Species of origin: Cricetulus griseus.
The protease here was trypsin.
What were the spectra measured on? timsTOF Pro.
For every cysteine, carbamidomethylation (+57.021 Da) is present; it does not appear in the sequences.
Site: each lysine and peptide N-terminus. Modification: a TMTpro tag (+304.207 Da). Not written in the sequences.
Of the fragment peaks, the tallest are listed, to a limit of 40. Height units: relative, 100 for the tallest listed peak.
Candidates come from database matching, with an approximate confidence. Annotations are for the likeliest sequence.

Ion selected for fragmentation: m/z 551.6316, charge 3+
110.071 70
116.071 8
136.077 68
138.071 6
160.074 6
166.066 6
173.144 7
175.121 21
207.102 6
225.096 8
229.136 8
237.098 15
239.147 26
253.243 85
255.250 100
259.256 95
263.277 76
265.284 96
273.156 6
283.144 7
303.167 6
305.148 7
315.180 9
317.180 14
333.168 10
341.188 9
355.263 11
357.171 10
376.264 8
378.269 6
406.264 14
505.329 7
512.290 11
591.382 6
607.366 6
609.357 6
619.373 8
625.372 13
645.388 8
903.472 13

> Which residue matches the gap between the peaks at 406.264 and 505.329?
Here the gap is 99.065, a match for valine (V) with its residue mass of 99.068.

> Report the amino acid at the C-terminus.
Arginine, written R.

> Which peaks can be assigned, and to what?
mz,ion
110.071,immonium H
136.077,immonium Y
175.121,y(1)
378.269,a(1)
406.264,b(1)
505.329,b(2)
512.290,y(4)
591.382,a(3)
607.366,y(5)-H2O
619.373,b(3)
625.372,y(5)
903.472,y(7)

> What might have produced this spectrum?
TVNMDYLSHIR [0.99]

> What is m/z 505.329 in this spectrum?
The ion b(2) gives the peak at m/z 505.329; it corresponds to the first 2 residues (TV), charge 1+.

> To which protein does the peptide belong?
Replication factor C subunit 1 (Rfc1, A0A9J7F3Q5), residues 1002 to 1012 (other genes whose proteins hold it: 4).